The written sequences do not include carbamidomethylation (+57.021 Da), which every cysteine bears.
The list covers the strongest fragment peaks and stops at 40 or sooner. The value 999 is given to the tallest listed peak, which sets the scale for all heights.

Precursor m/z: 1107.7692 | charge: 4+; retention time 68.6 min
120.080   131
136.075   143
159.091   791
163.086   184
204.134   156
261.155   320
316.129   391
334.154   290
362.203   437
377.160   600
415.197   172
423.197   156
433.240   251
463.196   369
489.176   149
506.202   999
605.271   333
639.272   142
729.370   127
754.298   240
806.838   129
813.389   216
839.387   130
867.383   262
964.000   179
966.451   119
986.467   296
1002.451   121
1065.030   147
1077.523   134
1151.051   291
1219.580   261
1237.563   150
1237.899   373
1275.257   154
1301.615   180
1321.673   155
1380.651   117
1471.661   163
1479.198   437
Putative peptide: (+43.01)-FWEVISDEHGIDPTGTYHGDSDLQLDRISVYYNEATGGK 90%
Modified residues: carbamylation on the N-terminus
Theoretical neutral mass: 4427.0255 Da
From protein: Tubulin beta chain (TUBB, P07437)
Taxon: Homo sapiens
Marked peaks: 120.080 [imm. F]; 136.075 [imm. Y]; 159.091 [imm. W]; 163.086 [a1]; 204.134 [y2]; 261.155 [y3]; 316.129 [int WE]; 362.203 [y4]; 377.160 [b2]; 415.197 [int WEV]; 423.197 [int HGID]; 433.240 [y5]; 506.202 [b3]; 605.271 [b4]; 729.370 [y13²⁺]; 813.389 [y22³⁺]; 839.387 [y8]; 964.000 [y17²⁺]; 986.467 [y27³⁺]; 1002.451 [y9]; 1065.030 [y19²⁺]; 1151.051 [y21²⁺]; 1219.580 [y22²⁺]; 1237.563 [y34³⁺]; 1237.899 [y34³⁺ isotope]; 1275.257 [y35³⁺]; 1479.198 [y27²⁺]

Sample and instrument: Biological source: Homo sapiens. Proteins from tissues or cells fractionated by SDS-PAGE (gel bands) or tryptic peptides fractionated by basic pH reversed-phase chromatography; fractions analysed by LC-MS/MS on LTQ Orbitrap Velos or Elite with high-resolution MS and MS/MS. Sample conditions: clinical group: histologically normal; time: fetal; material: testis; extract: basic reversed-phase peptide fractionation; method: basic reversed-phase fractionation, LTQ Orbitrap Elite; fraction: 29. The protease here was trypsin. Peptide fragmentation: HCD.